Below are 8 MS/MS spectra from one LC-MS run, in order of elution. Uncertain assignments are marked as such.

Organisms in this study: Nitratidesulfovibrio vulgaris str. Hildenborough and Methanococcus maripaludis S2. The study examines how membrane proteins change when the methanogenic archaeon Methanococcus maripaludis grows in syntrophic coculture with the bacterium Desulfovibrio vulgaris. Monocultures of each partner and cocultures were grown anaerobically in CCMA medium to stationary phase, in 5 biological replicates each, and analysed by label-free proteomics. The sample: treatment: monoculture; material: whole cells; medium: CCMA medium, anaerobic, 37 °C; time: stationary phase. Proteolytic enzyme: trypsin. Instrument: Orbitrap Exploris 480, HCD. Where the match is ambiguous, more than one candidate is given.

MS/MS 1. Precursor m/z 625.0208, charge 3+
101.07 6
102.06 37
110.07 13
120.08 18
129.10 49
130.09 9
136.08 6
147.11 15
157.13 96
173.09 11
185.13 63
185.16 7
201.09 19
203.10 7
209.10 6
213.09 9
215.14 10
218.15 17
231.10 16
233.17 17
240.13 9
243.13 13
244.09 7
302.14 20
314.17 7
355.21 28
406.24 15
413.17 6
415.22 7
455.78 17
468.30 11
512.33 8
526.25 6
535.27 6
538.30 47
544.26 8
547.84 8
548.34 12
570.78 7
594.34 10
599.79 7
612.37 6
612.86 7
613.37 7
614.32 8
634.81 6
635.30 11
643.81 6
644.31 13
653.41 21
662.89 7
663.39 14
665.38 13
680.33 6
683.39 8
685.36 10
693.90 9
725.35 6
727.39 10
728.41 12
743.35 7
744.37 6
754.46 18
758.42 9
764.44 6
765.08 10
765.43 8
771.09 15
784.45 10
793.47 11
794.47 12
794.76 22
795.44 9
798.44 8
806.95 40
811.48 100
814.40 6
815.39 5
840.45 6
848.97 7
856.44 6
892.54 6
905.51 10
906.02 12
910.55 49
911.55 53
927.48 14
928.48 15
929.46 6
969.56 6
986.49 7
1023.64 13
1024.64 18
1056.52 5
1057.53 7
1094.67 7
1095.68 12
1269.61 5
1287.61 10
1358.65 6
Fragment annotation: y(1) +K (147.11) | y(13)++ (693.90) | y(14)++ +E (758.42) | y(15)++ +P (806.95) | y(15)+++ (538.30) | b(7) (815.39) | y(1)-H2O (129.10) | y(1)-NH3 (130.09) | y(15)-NH3++ (798.44) | a(2) (233.17) | Q immonium (101.07) | E immonium (102.06) | F immonium (120.08)
Proposed peptide: LFPEEQAETLKAAIGKK (45%); LFPEEQAETIKAAIGKK (45%)
I/L variants: identical fragment masses.
Probable second peptide in the scan: LAEDQKLELETEALVGTGKIHAK (4+), giving b(2) (185.13) | y(2) (218.15) | b(3) (314.17) | y(3) (355.21) | y(4) (468.30) | y(6) (653.41) | b(6) (685.36) | y(7) (754.46) | y(8) (811.48) | y(9) (910.55) | b(8) (927.48) | y(10) (1023.64) | y(11) (1094.67)

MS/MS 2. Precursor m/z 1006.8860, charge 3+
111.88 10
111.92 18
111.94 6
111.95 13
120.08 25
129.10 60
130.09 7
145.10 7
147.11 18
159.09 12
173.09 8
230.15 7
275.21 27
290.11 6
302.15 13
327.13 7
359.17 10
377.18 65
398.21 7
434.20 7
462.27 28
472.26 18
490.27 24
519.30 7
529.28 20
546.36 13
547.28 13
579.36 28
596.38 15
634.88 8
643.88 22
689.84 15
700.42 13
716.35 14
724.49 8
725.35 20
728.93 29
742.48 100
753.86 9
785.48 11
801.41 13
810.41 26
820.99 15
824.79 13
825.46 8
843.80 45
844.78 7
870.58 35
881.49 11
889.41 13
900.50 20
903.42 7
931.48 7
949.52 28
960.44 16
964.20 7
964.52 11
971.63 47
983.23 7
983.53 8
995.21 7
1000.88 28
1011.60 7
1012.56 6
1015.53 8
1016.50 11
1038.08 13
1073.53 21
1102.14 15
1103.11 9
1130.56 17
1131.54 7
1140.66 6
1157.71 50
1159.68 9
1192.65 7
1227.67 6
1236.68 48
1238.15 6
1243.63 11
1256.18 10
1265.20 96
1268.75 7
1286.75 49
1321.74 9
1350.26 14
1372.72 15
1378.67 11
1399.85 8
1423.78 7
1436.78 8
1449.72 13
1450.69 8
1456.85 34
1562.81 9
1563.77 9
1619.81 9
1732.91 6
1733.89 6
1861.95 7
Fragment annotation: y(1) +K (147.11) | y(2) +K (275.21) | y(5) +GTI (546.36) | y(7) +PV (742.48) | y(8) +K (870.58) | y(9) +T (971.63) | y(10) +W (1157.71) | y(10)++ (579.36) | y(11) +E (1286.75) | y(11)++ (643.88) | y(12) +I (1399.85) | y(12)++ (700.42) | y(13) +G (1456.85) | y(13)++ (728.93) | y(14)++ +L (785.48) | y(15)++ +A (820.99) | y(19)++ (1038.08) | y(20)++ +K (1102.14) | y(23)++ +PGD (1236.68) | y(24)++ +G (1265.20) | y(25)++ +I (1321.74) | y(26)++ +G (1350.26) | y(26)+++ (900.50) | y(27)++ +F (1423.78) | y(27)+++ (949.52) | b(2) +AT (173.09) | b(4) +FG (377.18) | b(5) +I (490.27) | b(6) +G (547.28) | b(11) (1015.53) | b(14) +TFD (1378.67) | b(14)++ (689.84) | b(15) +A (1449.72) | b(15)++ (725.35) | b(16) +L (1562.81) | b(17) +G (1619.81) | b(17)++ (810.41) | b(18) +I (1732.91) | b(19) +E (1861.95) | b(19)++ (931.48) | b(27)++ (1372.72) | b(28)++ +K (1436.78) | y(1)-H2O (129.10) | y(1)-NH3 (130.09) | y(7)-H2O (724.49) | y(11)-H2O (1268.75) | y(11)-H2O++ (634.88) | y(23)-H2O++ (1227.67) | y(24)-H2O++ (1256.18) | b(3)-H2O (302.15) | b(4)-H2O (359.17) | b(5)-H2O (472.26) | b(6)-H2O (529.28) | b(15)-H2O++ (716.35) | b(17)-H2O++ (801.41) | b(22)-NH3++ (1130.56) | a(2) (145.10) | a(5) (462.27) | a(6) (519.30) | parent-H2O+++ (1000.88) | int TK (230.15) | int GPGD (327.13) | int PVGTIK (596.38) | F immonium (120.08) | W immonium (159.09)
Proposed peptide: ATFGIGPGDKATFDALGIEWTKPVGTIKK (99%)

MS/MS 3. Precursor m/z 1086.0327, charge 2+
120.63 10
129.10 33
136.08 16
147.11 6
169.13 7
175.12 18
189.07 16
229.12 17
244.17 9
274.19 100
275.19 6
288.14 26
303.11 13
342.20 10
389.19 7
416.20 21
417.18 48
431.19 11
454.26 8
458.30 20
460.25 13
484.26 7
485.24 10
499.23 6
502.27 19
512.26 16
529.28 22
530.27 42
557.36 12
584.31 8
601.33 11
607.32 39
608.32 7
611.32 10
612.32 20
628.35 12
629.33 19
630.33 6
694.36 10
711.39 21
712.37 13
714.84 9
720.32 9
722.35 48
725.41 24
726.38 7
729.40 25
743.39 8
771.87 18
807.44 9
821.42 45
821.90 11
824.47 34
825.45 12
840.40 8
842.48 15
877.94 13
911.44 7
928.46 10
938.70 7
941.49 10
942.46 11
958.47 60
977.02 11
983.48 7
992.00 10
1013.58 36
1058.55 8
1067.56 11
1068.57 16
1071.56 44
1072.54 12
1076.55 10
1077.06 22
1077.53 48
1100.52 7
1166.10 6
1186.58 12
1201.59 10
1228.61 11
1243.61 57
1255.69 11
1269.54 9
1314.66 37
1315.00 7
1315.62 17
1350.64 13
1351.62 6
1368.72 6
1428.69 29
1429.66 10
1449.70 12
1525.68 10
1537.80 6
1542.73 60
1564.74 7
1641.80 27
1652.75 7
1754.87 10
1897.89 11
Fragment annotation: y(1) +R (175.12) | y(2) +V (274.19) | y(4) +AD (460.25) | y(5) +F (607.32) | y(6) +D (722.35) | y(7) +V (821.42) | y(8) +H (958.47) | y(9) +I (1071.56) | y(10) +D (1186.58) | y(11) +G (1243.61) | y(12) +A (1314.66) | y(13) +N (1428.69) | y(13)++ (714.84) | y(14) +N (1542.73) | y(14)++ (771.87) | y(15) +V (1641.80) | y(16) +L (1754.87) | y(16)++ (877.94) | y(17)++ +E (942.46) | y(18)++ +V (992.00) | b(2) +GM (189.07) | b(3) +V (288.14) | b(4) +E (417.18) | b(5) +L (530.27) | b(6) +V (629.33) | b(9) +NNA (928.46) | b(13) (1350.64) | b(14) +V (1449.70) | b(15) +D (1564.74) | b(18) +FAD (1897.89) | y(14)-NH3 (1525.68) | y(18)-NH3++ (983.48) | b(5)-H2O (512.26) | b(6)-H2O (611.32) | b(8)-NH3 (840.40) | b(9)-NH3 (911.44) | a(5) (502.27) | a(6) (601.33) | parent-NH3++ (1077.53) | int VE (229.12) | int VEL (342.20) | int HVDF (499.23)
Proposed peptide: GMVELVNNAGDIHVDFADVR (99%)

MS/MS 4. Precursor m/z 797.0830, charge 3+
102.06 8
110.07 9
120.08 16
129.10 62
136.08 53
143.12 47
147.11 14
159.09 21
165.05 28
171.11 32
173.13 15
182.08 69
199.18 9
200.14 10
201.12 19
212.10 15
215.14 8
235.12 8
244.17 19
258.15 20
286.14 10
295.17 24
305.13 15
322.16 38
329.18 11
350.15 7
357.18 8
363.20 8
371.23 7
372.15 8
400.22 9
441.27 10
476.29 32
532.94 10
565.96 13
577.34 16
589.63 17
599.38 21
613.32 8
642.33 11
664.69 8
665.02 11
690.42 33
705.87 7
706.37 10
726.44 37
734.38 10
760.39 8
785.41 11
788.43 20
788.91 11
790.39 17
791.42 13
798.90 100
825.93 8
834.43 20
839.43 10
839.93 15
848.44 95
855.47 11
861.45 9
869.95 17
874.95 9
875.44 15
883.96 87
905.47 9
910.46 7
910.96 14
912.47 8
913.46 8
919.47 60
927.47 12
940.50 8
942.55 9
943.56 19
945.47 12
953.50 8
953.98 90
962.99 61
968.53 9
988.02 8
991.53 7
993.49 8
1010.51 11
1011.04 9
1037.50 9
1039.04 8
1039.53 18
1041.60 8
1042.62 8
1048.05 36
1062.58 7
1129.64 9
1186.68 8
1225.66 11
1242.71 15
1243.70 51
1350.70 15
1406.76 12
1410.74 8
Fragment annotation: y(1) +Y (182.08) | y(2) +I (295.17) | b(2) +KA (200.14) | b(3) +Y (363.20) | b(4) +I (476.29) | b(5) +T (577.34) | b(6) +L (690.42) | b(9) +KDE (1062.58) | b(10) +Y (1225.66) | b(10)++ (613.32) | b(12) +NA (1410.74) | b(12)++ (705.87) | b(13)++ +G (734.38) | b(14)++ +E (798.90) | b(15)++ +V (848.44) | b(16)++ +A (883.96) | b(17)++ +A (919.47) | b(18)++ +S (962.99) | b(20)++ +LG (1048.05) | b(14)-NH3++ (790.39) | b(15)-H2O++ (839.43) | b(15)-NH3++ (839.93) | b(16)-H2O++ (874.95) | b(16)-NH3++ (875.44) | b(17)-H2O++ (910.46) | b(17)-NH3++ (910.96) | b(18)-H2O++ (953.98) | b(19)-H2O++ (1010.51) | b(20)-H2O++ (1039.04) | b(20)-NH3++ (1039.53) | parent-NH3+++ (791.42) | int VA-CO (143.12) | int VA (171.11) | int SL-CO (173.13) | int SL (201.12) | int IT (215.14) | int SLG (258.15) | int GEV (286.14) | int VAAS (329.18) | int AGEV (357.18) | int SLGI (371.23) | int NAGE (372.15) | E immonium (102.06) | Y immonium (136.08) | b(12)++ 13C (706.37)
Proposed peptide: KAYITLKDEYNAGEVAASLGIY (99%)

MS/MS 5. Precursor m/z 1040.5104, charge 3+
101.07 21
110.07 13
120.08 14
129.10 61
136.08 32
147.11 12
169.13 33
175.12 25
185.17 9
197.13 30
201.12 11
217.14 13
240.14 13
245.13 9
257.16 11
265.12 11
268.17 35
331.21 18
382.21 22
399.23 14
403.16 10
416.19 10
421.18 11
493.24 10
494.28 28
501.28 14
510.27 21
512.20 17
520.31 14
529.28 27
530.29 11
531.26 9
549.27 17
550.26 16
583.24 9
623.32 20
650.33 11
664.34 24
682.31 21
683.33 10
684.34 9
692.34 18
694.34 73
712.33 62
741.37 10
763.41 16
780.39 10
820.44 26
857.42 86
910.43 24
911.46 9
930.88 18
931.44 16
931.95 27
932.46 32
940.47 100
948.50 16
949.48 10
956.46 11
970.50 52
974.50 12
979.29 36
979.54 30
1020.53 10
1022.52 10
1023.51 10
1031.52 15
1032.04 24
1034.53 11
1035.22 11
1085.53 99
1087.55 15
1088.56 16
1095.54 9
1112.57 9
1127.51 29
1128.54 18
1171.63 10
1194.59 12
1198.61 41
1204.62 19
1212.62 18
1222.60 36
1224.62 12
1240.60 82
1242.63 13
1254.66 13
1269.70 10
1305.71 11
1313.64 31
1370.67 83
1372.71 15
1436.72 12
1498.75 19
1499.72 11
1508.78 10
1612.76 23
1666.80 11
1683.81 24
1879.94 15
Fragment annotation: y(1) +R (175.12) | y(3) +GV (331.21) | y(4) +Y (494.28) | y(5) +E (623.32) | y(7) +YA (857.42) | y(8) +I (970.50) | y(9) +D (1085.53) | y(10) +I (1198.61) | y(11) +D (1313.64) | y(12) +G (1370.67) | y(14) +NQ (1612.76) | y(15) +A (1683.81) | y(17) +PV (1879.94) | y(17)++ (940.47) | y(23)++ (1204.62) | b(3) +EYQ (421.18) | b(4) +K (549.27) | b(5) +Y (712.33) | b(7) +PF (956.46) | b(10) +GGG (1127.51) | b(11) +I (1240.60) | b(13) +PV (1436.72) | y(2)-NH3 (257.16) | y(15)-NH3 (1666.80) | y(17)-NH3++ (931.95) | b(3)-H2O (403.16) | b(4)-H2O (531.26) | b(11)-H2O (1222.60) | a(2) (265.12) | a(11) (1212.62) | int PV-CO (169.13) | int PV (197.13) | int PF (245.13) | int GIP (268.17) | int PVAN (382.21) | int PFGGG (416.19) | int PVANQ (510.27) | int PFGGGI (529.28) | Q immonium (101.07) | F immonium (120.08) | Y immonium (136.08)
Proposed peptide: EYQKYPFGGGIPVANQGDIDIYAEYGVR (99%)

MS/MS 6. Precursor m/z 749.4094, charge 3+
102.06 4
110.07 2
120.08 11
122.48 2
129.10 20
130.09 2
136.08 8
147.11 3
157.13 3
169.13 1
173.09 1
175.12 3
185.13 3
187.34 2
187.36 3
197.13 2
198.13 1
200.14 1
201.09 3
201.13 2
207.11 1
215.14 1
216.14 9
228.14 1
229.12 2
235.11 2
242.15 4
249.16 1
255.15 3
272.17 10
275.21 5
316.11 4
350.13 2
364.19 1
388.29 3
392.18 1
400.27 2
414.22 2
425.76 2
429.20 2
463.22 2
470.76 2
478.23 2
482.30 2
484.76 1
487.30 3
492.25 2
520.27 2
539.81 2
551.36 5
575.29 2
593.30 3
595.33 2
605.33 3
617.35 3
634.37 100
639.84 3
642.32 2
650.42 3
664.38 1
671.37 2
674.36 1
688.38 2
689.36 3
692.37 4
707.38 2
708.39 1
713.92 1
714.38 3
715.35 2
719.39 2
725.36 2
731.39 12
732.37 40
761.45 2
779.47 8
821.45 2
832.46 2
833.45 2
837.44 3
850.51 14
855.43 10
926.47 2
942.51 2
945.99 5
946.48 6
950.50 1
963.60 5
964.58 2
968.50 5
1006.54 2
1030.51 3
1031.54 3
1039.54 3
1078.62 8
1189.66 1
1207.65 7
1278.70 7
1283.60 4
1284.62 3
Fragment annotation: y(1) +K (147.11) | y(2) +K (275.21) | y(3) +I (388.29) | y(4) +Y (551.36) | y(5) +V (650.42) | y(6) +E (779.47) | y(7) +A (850.51) | y(7)++ (425.76) | y(8) +L (963.60) | y(8)++ (482.30) | y(9) +D (1078.62) | y(9)++ (539.81) | y(10) +E (1207.65) | y(11) +A (1278.70) | y(11)++ (639.84) | y(14)++ +SYL (821.45) | y(16)++ +EL (942.51) | y(17)++ +K (1006.54) | b(2) +FS (235.11) | b(4) +KE (492.25) | b(5) +L (605.33) | b(6) +S (692.37) | b(7) +Y (855.43) | b(8) +L (968.50) | b(8)++ (484.76) | b(9) +A (1039.54) | b(9)++ (520.27) | b(11) +ED (1283.60) | b(11)++ (642.32) | y(1)-H2O (129.10) | y(1)-NH3 (130.09) | y(6)-H2O (761.45) | y(10)-H2O (1189.66) | y(10)-H2O++ (595.33) | b(6)-H2O (674.36) | b(8)-H2O (950.50) | b(13)-H2O++ (725.36) | a(2) (207.11) | int AED (316.11) | int LSY (364.19) | int EVY (392.18) | int LAED (429.20) | int AEVY (463.22) | E immonium (102.06) | F immonium (120.08) | Y immonium (136.08)
Proposed peptide: FSKELSYLAEDLAEVYIKK (99%)

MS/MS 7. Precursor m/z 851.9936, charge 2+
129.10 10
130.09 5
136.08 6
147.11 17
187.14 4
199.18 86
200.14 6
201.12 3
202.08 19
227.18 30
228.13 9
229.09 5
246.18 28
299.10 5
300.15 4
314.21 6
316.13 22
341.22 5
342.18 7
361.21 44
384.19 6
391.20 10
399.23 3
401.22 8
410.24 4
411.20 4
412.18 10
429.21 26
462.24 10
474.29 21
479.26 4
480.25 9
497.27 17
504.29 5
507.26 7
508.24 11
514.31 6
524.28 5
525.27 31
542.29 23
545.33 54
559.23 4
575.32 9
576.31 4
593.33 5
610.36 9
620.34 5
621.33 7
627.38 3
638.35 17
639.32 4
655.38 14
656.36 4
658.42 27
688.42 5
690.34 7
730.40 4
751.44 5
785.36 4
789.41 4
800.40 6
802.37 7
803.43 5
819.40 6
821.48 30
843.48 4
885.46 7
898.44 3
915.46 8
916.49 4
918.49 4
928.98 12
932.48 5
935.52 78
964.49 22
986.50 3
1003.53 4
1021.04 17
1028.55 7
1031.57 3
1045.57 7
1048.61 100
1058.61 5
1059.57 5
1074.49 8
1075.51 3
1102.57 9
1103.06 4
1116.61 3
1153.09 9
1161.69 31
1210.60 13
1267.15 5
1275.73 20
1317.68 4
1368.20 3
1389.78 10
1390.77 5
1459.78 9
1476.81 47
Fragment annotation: y(1) +K (147.11) | y(2) +V (246.18) | y(3) +D (361.21) | y(4) +I (474.29) | y(5) +A (545.33) | y(6) +I (658.42) | y(7) +Y (821.48) | y(8) +N (935.52) | y(9) +L (1048.61) | y(10) +L (1161.69) | y(11) +N (1275.73) | y(12) +N (1389.78) | y(13) +S (1476.81) | b(2) +LI (227.18) | b(3) +S (314.21) | b(5) +NN (542.29) | b(6) +L (655.38) | b(9) +LNY (1045.57) | y(1)-H2O (129.10) | y(1)-NH3 (130.09) | y(8)-NH3 (918.49) | y(9)-NH3 (1031.57) | y(13)-NH3 (1459.78) | y(13)-NH3++ (730.40) | b(4)-H2O (410.24) | b(5)-H2O (524.28) | b(5)-NH3 (525.27) | b(6)-NH3 (638.35) | b(7)-NH3 (751.44) | b(9)-NH3 (1028.55) | a(2) (199.18) | a(6) (627.38) | parent-NH3++ (843.48) | int NL-CO (200.14) | int IS (201.12) | int SN (202.08) | int NL (228.13) | int NN (229.09) | int AID (300.15) | int SNN (316.13) | int NLL (341.22) | int NNL (342.18) | int LNY (391.20) | int AIDV (399.23) | int ISNN (429.21) | int NYIA (462.24) | int LLNY (504.29) | Y immonium (136.08)
Proposed peptide: LISNNLLNYIAIDVK (99%)

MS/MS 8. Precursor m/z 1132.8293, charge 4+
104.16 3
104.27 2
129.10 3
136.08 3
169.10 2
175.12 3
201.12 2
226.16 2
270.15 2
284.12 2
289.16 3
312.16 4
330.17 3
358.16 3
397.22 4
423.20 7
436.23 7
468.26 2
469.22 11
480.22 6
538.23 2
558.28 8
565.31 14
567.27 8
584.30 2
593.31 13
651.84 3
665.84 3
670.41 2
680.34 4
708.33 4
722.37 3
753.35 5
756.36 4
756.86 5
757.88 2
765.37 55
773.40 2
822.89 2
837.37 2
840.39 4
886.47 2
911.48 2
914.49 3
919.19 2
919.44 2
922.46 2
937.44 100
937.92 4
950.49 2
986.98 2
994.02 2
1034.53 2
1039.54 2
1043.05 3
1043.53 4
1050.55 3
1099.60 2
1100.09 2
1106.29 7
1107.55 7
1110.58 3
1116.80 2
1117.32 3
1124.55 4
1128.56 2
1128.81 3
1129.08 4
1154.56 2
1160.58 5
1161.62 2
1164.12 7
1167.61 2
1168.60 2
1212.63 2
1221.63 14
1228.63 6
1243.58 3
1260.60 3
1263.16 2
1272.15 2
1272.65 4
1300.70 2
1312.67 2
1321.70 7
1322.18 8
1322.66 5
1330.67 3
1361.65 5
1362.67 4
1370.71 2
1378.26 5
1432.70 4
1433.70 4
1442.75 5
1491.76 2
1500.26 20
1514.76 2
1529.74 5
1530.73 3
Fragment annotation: y(1) +R (175.12) | y(2) +N (289.16) | y(3) +F (436.23) | y(4) +M (567.27) | y(5) +W (753.35) | y(6) +S (840.39) | y(7) +P (937.44) | y(7)++ (469.22) | y(9) +GI (1107.55) | y(10) +H[+15.9949] (1260.60) | y(11) +T (1361.65) | y(12) +A (1432.70) | y(13) +P (1529.74) | y(13)++ (765.37) | y(14)++ +D (822.89) | y(36)+++ (1362.67) | b(2) +VT (201.12) | b(3) +E (330.17) | b(5) +LD (558.28) | b(8) +PKQ (911.48) | b(9) +Q (1039.54) | b(10) +A (1110.58) | b(11) +G (1167.61) | b(11)++ (584.30) | b(12) +Y (1330.67) | b(12)++ (665.84) | b(13)++ +L (722.37) | b(18)++ (986.98) | b(19)++ +L (1043.53) | b(21)++ +KI (1164.12) | b(22)++ +E (1228.63) | b(23)++ +S (1272.15) | b(24)++ +V (1321.70) | b(26)++ +LE (1442.75) | b(27)++ +D (1500.26) | y(10)-NH3 (1243.58) | y(12)-NH3++ (708.33) | y(13)-H2O++ (756.36) | y(13)-NH3++ (756.86) | b(3)-H2O (312.16) | b(12)-H2O (1312.67) | b(19)-H2O++ (1034.53) | b(23)-H2O++ (1263.16) | b(27)-NH3++ (1491.76) | parent-NH3++++ (1128.56) | int PA (169.10) | int PK (226.16) | int PAT (270.15) | int DPA (284.12) | int ELD (358.16) | int PATH[+15.9949] (423.20) | int PATH[+15.9949]G (480.22) | int PATH[+15.9949]GI (593.31) | Y immonium (136.08) | parent-NH3++++ 13C (1128.81) | b(11) 13C (1168.60) | b(23)++ 13C (1272.65) | y(12) 13C (1433.70)
Proposed peptide: VTELDPKQQAGYLADEDVLKIESVLEDPATH[+15.9949]GIPSWMFNR (90%)